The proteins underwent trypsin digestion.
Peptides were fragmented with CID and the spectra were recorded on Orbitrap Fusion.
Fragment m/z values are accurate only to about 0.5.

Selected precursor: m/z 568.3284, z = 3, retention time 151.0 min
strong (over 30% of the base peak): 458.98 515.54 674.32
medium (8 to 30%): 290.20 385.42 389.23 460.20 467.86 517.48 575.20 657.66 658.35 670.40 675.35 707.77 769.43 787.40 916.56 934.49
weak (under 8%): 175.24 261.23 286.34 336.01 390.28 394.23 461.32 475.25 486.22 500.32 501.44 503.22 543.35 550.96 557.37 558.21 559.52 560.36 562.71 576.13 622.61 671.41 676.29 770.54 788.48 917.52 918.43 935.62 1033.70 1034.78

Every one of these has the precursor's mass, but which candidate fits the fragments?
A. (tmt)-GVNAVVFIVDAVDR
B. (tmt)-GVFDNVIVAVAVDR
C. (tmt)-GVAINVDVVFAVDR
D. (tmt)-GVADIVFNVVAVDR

The answer is (tmt)-GVNAVVFIVDAVDR, option A.

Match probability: 99%
Peak labels:
y1 175.24
y2 290.20
y7-H2O^2+ or b6^2+ 385.42
y3 389.23
y3 isotope 390.28
y7^2+ 394.23
b7^2+ 458.98
y4 460.20
y4 isotope 461.32
y8^2+ 467.86
b3 500.32
b8^2+ 515.54
y9^2+ 517.48
a4 543.35
y5 575.20
y5 isotope 576.13
b10^2+ 622.61
b11^2+ 658.35
b5 670.40
b5 isotope 671.41
y6 674.32
y6 isotope 675.35
b12^2+ 707.77
b6 769.43
b6 isotope 770.54
y7 787.40
y7 isotope 788.48
b7 916.56
y8 934.49
y8 isotope 935.62
y9 1033.70
y9 isotope 1034.78